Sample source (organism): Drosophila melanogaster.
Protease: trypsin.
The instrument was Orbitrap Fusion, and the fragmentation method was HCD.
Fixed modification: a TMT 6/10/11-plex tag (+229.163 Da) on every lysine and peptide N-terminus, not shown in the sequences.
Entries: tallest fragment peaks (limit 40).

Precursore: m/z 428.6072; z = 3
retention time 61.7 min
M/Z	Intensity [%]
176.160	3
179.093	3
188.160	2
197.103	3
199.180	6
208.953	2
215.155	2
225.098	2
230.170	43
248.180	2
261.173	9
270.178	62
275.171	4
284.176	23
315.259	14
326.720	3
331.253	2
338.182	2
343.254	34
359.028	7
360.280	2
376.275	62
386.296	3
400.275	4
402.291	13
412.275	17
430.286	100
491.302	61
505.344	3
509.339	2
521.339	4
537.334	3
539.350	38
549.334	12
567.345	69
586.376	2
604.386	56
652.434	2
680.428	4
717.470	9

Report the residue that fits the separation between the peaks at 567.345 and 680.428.
Observed difference: 113.083. Matching residue: leucine or isoleucine (L/I). Residue mass: 113.084.

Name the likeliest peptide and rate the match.
LSHLLDK
Certainty: very strong, 99%

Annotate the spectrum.
b2 = 430.286; b3 = 567.345; y1 = 376.275; y2 = 491.302; y3 = 604.386; intact tag = 230.170; a3 = 539.350; b1 = 343.254; b3^2 = 284.176; b2-H2O = 412.275; a1 = 315.259; a2 = 402.291; b3-H2O = 549.334; y4 = 717.470; b3-H2O^2 = 275.171; b4 = 680.428; SH-CO internal = 197.103; SH internal = 225.098; y3-H2O = 586.376; a4 = 652.434; SHL internal = 338.182

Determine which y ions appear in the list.
y1, y2, y3 and y4.

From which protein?
Protein windpipe (wdp, Q9W266), residues 84 to 90.

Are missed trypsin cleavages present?
No site was missed.

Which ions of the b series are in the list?
b1, b2, b3 and b4.